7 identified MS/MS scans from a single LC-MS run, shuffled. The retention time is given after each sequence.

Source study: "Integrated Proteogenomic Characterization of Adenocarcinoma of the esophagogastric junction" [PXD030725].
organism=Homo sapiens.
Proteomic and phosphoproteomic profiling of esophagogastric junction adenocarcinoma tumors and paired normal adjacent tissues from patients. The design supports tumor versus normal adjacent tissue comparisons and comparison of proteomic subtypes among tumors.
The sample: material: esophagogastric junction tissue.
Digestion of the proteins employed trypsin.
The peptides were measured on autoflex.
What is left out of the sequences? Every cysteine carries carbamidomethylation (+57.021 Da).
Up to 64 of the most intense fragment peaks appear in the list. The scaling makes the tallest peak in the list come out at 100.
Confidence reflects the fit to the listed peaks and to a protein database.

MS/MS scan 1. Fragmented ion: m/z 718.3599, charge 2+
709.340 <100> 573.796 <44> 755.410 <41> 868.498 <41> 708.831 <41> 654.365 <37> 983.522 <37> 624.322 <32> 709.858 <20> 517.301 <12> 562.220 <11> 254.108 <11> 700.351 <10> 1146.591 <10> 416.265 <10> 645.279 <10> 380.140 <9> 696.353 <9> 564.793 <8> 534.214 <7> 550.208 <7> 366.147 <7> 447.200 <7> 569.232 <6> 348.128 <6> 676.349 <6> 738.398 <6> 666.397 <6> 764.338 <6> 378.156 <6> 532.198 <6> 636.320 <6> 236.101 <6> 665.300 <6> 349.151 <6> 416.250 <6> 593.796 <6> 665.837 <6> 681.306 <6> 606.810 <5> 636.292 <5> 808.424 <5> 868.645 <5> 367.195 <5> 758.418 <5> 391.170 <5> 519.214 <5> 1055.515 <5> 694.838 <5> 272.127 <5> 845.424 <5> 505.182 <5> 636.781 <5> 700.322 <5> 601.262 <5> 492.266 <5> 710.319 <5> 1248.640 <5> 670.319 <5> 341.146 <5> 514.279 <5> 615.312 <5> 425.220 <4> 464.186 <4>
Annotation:
416.265: y3 +LQR
517.301: y4 +T
654.365: y5 +H
755.410: y6 +T
868.498: y7 +L
983.522: y8 +D
492.266: y8^2
1146.591: y9 +Y
573.796: y9^2
624.322: y10^2 +T
681.306: b6
738.398: y6-17
564.793: y9-18^2
615.312: y10-18^2
665.837: y11-18^2
272.127: b3-18
550.208: b5-18
764.338: b7-18
380.140: int. TYD
Proposed peptide: STTYDLTHTLQR
Certainty: high
tR = 30.6 min

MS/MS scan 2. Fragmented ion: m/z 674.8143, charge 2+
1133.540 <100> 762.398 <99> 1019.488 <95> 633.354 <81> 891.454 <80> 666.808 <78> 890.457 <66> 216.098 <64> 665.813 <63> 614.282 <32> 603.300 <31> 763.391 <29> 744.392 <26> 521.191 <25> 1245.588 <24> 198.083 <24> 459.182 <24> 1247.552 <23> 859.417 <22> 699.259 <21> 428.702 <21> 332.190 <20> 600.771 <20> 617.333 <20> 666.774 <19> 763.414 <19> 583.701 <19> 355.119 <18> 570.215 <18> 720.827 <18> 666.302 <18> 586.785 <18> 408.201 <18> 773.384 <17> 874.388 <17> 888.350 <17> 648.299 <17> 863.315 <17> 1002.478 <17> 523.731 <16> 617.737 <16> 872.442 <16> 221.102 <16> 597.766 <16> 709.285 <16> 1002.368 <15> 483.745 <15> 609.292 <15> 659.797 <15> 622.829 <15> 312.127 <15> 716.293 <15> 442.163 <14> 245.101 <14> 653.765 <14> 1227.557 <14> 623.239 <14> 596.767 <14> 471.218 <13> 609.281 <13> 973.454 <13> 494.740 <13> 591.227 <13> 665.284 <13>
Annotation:
332.190: y3 +GQK
633.354: y6 +STL
762.398: y7 +E
890.457: y8 +Q
1019.488: y9 +E
1133.540: y10 +N
216.098: b2 +NT
459.182: b4 +NE
744.392: y7-18
872.442: y8-18
1002.478: y9-17
609.281: y11-17^2
312.127: b3-18
570.215: b5-17
699.259: b6-17
665.813: p-18^2
666.302: p-17^2
Proposed peptide: NTNEQESTLGQK
Certainty: high
tR = 8.3 min

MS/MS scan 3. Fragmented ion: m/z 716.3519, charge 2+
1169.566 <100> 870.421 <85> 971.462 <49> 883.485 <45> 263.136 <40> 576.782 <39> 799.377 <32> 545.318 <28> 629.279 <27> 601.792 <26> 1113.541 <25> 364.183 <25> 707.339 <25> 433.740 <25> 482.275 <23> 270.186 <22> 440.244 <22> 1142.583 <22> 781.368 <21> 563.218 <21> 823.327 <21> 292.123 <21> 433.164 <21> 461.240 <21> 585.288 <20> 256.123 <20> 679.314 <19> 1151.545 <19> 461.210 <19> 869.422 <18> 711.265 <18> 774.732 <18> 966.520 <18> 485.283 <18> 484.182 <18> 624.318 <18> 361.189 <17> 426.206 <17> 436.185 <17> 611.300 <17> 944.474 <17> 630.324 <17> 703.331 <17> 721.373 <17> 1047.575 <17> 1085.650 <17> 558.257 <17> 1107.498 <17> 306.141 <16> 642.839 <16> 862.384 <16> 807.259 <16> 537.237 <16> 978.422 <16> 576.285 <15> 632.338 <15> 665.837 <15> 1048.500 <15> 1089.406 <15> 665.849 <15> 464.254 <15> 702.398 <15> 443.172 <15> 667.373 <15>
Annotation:
263.136: y2 +PF
364.183: y3 +T
461.240: y4 +P
440.244: b4
799.377: b7 +TEE
870.421: b8 +A
971.462: b9 +T
1169.566: b11 +PT
585.288: b11^2
781.368: b7-18
1151.545: b11-18
576.285: b11-18^2
576.782: b11-17^2
707.339: p-18^2
443.172: int. DPTE
Proposed peptide: VKDPTEEATPTPF
Certainty: high
tR = 38.4 min

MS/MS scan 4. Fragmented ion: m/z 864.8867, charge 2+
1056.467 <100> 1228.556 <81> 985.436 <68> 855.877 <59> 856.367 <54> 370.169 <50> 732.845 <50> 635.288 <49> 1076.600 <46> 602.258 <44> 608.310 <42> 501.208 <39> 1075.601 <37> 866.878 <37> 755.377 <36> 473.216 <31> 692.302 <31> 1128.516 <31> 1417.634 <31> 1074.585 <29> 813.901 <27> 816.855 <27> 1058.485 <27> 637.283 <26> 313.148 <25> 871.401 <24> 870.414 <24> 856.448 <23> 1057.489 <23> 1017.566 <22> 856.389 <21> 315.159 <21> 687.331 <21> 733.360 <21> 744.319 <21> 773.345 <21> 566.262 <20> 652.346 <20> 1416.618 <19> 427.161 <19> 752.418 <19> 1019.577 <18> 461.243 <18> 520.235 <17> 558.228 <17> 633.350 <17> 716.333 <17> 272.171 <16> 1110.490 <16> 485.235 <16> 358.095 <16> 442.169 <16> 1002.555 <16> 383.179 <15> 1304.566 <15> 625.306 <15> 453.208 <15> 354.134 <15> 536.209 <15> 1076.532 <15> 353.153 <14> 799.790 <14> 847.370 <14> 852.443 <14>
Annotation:
461.243: y4
608.310: y5 +F
755.377: y6 +F
870.414: y7 +D
985.436: y8 +D
1056.467: y9 +A
1228.556: y11 +TA
1416.618: y13 +GM
313.148: b3 +PSQ
370.169: b4 +G
501.208: b5 +M
602.258: b6 +T
473.216: a5
855.877: p-18^2
856.367: p-17^2
Proposed peptide: PSQGMTAADDFFQGTR
Certainty: high
tR = 49.4 min

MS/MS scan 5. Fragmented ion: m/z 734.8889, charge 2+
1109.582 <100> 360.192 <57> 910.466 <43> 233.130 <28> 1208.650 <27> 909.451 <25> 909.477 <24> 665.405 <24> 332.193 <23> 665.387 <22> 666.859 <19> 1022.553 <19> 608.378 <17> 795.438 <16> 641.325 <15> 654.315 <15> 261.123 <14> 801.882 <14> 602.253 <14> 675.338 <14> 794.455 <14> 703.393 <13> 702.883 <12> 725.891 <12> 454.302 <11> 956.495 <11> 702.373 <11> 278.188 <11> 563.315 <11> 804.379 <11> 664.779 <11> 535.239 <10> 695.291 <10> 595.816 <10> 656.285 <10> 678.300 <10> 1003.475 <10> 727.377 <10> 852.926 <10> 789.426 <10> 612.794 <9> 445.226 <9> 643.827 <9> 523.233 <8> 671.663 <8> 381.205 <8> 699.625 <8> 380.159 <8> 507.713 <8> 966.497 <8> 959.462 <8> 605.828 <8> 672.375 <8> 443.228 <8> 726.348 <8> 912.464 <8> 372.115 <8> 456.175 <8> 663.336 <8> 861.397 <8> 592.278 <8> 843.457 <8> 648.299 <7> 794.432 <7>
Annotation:
454.302: y4
608.378: y6 +PG
665.405: y7 +G
794.432: y8 +E
909.477: y9 +D
1022.553: y10 +L
1109.582: y11 +S
1208.650: y12 +V
261.123: b2 +M[Oxidation]L
360.192: b3 +V
675.338: b6 +SLD
804.379: b7 +E
861.397: b8 +G
595.816: y12-18^2
233.130: a2
725.891: p-18^2
Proposed peptide: M[Oxidation]LVSLDEGPGPPIK
Certainty: high
tR = 49.6 min

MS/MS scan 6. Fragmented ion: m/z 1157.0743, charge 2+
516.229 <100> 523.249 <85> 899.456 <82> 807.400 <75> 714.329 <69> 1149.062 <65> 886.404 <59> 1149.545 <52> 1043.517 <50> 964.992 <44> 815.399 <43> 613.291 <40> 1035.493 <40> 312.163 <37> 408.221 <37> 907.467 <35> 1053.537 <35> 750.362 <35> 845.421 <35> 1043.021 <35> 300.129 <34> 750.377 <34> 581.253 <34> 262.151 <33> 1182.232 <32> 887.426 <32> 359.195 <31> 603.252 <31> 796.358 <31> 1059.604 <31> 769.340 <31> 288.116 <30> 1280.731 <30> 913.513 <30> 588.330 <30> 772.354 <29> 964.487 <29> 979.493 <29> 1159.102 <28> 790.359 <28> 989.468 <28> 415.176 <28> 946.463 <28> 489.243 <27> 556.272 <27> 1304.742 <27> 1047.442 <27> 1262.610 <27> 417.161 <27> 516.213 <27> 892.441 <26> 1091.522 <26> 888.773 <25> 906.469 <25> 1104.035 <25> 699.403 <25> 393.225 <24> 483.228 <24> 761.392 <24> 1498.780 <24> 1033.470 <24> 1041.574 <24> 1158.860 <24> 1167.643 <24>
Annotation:
408.221: y3 +FNK
523.249: y4 +N[Deamidated]
750.377: y6 +NL
807.400: y7 +G
906.469: y8 +V
1053.537: y9 +F
1498.780: y13
899.456: y16^2 +PTT
1043.021: y19^2 +GTE
516.229: b5
613.291: b6 +P
714.329: b7 +T
886.404: b9 +TA
1033.470: b10 +F
790.359: y7-17
288.116: int. EGT
417.161: int. EGTE
1043.517: y19^2 isotope
Proposed peptide: VEGTEPTTAFNLFVGNLN[Deamidated]FNK
Certainty: fairly high
tR = 82.7 min

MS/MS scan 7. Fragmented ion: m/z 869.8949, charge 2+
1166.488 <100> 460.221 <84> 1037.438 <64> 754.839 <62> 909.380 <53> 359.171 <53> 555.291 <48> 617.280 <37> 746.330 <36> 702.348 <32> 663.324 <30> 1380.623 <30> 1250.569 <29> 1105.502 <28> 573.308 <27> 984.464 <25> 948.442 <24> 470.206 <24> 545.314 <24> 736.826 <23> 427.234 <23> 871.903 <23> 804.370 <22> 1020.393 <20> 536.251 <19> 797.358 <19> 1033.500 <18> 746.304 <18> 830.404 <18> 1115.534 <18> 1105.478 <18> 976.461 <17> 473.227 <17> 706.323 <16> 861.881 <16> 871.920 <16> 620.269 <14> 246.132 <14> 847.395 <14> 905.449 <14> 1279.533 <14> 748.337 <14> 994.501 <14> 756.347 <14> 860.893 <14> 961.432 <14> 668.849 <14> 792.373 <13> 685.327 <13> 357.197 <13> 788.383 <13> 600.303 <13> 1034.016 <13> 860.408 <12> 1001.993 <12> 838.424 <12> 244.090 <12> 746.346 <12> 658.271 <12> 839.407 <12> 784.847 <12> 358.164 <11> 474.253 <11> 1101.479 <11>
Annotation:
470.206: y3 +CYK
617.280: y4 +F
746.330: y5 +E
909.380: y6 +Y
1037.438: y7 +Q
1166.488: y8 +E
1380.623: y10 +TL
754.839: y11^2 +Q
804.370: y12^2 +V
359.171: b3 +MVQ
460.221: b4 +T
573.308: b5 +L
702.348: b6 +E
830.404: b7 +Q
555.291: b5-18
685.327: b6-17
976.461: b8-17
1105.478: b9-17
545.314: a5
860.893: p-18^2
Proposed peptide: MVQTLEQYEFCYK
Certainty: high
tR = 53.2 min